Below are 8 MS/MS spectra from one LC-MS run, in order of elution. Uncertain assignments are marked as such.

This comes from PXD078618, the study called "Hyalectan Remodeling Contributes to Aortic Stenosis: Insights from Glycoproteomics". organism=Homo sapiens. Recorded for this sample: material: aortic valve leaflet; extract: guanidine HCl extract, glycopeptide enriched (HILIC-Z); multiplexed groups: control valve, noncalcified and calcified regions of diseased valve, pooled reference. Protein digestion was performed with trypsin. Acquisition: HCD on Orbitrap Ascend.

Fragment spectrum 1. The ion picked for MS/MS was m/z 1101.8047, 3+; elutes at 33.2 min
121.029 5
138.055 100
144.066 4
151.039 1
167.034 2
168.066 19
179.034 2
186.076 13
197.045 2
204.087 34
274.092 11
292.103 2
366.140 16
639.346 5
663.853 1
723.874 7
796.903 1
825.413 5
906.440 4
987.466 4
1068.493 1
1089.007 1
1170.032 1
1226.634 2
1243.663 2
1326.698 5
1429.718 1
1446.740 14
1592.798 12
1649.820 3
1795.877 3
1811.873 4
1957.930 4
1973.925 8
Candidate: no confident match

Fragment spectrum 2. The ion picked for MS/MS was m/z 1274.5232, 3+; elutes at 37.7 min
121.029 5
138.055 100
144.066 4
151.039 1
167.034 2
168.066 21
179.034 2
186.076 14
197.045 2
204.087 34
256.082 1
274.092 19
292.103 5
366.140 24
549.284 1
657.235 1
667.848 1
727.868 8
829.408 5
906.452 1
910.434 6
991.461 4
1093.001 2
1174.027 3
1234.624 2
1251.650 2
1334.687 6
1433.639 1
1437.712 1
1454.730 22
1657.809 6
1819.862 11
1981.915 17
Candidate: no reliable match

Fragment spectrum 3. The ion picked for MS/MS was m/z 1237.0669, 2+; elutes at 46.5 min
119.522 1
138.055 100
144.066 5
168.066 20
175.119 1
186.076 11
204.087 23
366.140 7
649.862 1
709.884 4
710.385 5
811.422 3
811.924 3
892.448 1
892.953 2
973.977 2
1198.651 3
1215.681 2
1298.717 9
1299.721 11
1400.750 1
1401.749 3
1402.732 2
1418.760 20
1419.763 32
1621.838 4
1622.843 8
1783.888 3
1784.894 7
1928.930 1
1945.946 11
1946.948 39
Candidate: not identified

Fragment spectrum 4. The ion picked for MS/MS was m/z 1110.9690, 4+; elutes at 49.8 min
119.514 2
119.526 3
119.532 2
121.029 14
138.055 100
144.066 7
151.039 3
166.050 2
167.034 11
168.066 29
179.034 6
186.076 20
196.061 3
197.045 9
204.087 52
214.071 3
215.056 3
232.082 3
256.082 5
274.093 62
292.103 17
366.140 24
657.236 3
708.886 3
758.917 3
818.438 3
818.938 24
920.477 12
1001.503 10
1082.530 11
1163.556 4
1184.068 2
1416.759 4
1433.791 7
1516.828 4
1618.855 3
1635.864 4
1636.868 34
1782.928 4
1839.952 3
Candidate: no reliable match

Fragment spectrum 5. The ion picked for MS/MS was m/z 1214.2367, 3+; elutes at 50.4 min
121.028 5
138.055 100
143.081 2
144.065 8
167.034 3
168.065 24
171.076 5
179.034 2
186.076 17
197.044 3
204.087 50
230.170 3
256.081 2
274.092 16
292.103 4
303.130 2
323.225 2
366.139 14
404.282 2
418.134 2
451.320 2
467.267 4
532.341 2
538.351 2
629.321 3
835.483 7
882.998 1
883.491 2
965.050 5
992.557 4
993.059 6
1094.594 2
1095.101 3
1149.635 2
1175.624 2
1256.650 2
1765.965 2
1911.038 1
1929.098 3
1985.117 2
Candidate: unassigned

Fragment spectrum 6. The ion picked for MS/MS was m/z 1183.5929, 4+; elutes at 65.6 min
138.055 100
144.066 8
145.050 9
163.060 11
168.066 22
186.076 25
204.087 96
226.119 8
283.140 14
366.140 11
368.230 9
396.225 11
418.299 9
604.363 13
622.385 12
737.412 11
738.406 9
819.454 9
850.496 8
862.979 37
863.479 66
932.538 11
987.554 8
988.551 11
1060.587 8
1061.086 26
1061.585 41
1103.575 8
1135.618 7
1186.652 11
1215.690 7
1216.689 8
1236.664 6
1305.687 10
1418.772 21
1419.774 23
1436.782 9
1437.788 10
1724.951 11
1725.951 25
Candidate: unassigned

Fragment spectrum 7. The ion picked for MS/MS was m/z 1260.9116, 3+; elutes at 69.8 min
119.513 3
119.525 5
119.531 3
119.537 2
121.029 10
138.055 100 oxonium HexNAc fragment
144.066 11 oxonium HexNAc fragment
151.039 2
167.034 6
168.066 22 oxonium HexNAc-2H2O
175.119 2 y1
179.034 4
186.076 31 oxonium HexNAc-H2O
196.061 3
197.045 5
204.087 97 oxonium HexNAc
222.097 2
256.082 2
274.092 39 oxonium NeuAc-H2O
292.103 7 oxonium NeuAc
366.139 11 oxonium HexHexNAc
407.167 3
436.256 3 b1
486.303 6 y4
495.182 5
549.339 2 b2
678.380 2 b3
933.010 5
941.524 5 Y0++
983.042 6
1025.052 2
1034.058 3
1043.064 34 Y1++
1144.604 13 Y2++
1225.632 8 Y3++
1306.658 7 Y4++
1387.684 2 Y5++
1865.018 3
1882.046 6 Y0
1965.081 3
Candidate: [TMTpro]-MIEN[Glycan:HexNAc4Hex4Fuc1NeuAc1]GSLSFLPTLR as its M+1 isotope (confidence 0.90)
Backbone bonds with an ion: 5 of 13

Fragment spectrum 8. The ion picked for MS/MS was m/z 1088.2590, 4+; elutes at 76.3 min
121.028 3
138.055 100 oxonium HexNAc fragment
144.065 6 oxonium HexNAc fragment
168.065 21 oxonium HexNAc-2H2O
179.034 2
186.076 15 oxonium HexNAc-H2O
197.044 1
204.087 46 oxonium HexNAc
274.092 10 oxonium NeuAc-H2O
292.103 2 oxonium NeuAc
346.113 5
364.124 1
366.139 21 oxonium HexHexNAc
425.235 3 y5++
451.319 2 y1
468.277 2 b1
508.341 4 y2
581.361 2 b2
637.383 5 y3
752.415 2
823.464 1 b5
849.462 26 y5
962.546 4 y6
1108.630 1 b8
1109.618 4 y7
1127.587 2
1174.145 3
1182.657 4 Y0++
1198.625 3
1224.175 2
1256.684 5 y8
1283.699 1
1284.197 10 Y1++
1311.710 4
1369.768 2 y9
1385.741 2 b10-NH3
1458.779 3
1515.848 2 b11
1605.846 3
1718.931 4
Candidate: [TMTpro]-YLGNATAIFFLPDEGK[TMTpro] with an N-glycan of about 1986 Da, composition not settled (confidence 0.90)